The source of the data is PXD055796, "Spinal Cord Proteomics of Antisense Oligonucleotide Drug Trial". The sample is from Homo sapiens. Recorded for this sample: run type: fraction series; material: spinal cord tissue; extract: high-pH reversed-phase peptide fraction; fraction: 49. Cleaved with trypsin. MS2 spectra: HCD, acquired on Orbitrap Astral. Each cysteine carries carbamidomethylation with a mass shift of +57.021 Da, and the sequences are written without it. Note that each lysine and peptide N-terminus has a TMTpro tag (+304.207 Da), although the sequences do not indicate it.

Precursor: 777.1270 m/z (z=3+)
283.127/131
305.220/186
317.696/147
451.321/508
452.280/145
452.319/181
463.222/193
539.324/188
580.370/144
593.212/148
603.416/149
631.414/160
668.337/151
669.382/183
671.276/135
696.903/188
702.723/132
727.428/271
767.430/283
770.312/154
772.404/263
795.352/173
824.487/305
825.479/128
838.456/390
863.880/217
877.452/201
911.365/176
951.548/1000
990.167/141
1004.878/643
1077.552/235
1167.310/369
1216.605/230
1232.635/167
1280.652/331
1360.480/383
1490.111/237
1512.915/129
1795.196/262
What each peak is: y1 = 451.321, y2 = 580.370, y3 = 727.428, y4 = 824.487, b1 = 452.280, b2 = 539.324, b4 = 767.430, b5 = 838.456, b6 = 951.548
Interpretation: FSLDALITNILPFEK
P(correct): 0.99
Modifications: only the fixed ones; Precursor error: +0.1 ppm; Intensity explained: 33%; Measured neutral mass: 2328.359 Da